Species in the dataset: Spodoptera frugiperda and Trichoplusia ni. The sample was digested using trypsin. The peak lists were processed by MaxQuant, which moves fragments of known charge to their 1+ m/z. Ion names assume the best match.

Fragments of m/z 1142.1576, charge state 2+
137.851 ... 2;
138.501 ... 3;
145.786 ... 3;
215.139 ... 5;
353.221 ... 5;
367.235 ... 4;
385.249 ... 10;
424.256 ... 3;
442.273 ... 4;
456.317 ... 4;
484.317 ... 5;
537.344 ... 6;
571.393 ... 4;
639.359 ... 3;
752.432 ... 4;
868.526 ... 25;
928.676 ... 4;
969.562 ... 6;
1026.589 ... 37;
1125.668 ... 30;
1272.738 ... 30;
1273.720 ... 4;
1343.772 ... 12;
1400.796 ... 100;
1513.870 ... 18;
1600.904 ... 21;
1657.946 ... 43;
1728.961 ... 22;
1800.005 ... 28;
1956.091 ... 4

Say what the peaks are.
571.393  y5
868.526  y8 +PAE
969.562  y9 +T
1026.589  y10 +G
1125.668  y11 +V
1272.738  y12 +F
1343.772  y13 +A
1400.796  y14 +G
1513.870  y15 +I
1600.904  y16 +S
1657.946  y17 +G
1728.961  y18 +A
1800.005  y19 +A
1956.091  y21 +GV
215.139  b2 +TL
385.249  b4 +LG
484.317  b5 +V
367.235  b4-H2O
537.344  b6-H2O
752.432  b9-H2O
456.317  a5

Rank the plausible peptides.
TLLGVAAGSIGAFVGTPAEVALIR (0.99)

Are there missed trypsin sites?
Missed cleavages: none.

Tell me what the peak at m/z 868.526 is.
Identity of m/z 868.526: y8 - the last 8 residues (PAEVALIR), charge 1+.